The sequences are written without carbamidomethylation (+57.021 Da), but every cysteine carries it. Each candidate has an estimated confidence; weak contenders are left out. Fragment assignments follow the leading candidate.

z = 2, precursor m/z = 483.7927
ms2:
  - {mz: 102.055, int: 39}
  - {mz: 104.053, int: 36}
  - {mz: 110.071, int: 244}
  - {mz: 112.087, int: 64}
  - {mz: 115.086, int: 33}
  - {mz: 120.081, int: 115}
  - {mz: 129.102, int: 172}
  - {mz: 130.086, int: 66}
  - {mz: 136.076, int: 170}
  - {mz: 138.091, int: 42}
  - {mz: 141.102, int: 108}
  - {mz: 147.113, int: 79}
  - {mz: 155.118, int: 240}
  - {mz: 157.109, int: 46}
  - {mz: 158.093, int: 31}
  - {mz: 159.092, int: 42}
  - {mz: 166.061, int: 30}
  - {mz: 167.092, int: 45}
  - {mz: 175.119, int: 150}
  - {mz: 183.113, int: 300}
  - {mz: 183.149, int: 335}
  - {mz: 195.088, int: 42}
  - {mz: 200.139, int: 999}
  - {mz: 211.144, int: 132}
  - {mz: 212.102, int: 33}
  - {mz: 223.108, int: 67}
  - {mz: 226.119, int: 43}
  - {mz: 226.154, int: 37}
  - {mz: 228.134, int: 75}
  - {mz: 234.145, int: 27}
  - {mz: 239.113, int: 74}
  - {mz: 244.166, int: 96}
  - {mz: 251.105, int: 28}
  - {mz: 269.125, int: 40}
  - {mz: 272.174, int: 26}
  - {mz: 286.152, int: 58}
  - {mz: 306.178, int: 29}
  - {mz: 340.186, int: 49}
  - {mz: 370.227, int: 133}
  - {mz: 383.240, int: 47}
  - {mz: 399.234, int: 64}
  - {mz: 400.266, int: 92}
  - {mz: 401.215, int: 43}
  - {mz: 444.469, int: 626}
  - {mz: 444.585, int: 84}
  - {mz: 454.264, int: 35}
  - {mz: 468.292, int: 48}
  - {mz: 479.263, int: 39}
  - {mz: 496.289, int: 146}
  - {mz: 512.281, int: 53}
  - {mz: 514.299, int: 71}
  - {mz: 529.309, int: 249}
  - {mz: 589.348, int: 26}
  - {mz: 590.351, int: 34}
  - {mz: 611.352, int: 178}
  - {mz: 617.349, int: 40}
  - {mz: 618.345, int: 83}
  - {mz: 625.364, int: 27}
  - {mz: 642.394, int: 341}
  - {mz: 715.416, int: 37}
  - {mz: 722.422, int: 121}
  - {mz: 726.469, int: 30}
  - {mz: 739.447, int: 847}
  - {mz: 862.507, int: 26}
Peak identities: [(200.139, "a2"), (739.447, "y6"), (642.394, "y5"), (183.149, "int LP-CO"), (529.309, "y4"), (129.102, "y1-H2O"), (496.289, "int PIER"), (370.227, "y6++"), (211.144, "int LP"), (722.422, "y6-NH3"), (244.166, "y2"), (400.266, "y3"), (147.113, "y1"), (228.134, "b2"), (130.086, "y1-NH3"), (112.087, "Imm-R-NH3"), (399.234, "int IER"), (286.152, "int ER"), (512.281, "y4-NH3"), (340.186, "int PIE"), (383.240, "y3-NH3"), (102.055, "Imm-E"), (226.154, "y2-H2O"), (625.364, "y5-NH3")]
Best candidate: NLPIERPK - 99%
Modified residues: none
Chemical formula: C43H75N13O12
Theoretical neutral mass: 965.5658 Da
Mass error: +5.2 ppm
Bonds covered: 6 of 7
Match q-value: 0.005
Measured neutral mass: 965.571 Da
Cleavage: one end was not made by the enzyme
Residues the ladder does not order: N1-L2

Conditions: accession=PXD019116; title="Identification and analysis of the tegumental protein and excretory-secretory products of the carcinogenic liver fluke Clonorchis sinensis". Species in the dataset: Rattus norvegicus and Clonorchis sinensis. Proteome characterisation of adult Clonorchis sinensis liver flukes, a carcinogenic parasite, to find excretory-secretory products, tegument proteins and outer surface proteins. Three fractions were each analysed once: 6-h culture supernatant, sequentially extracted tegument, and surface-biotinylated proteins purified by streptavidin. The enzyme used for digestion was trypsin. The instrument was LTQ Orbitrap Elite.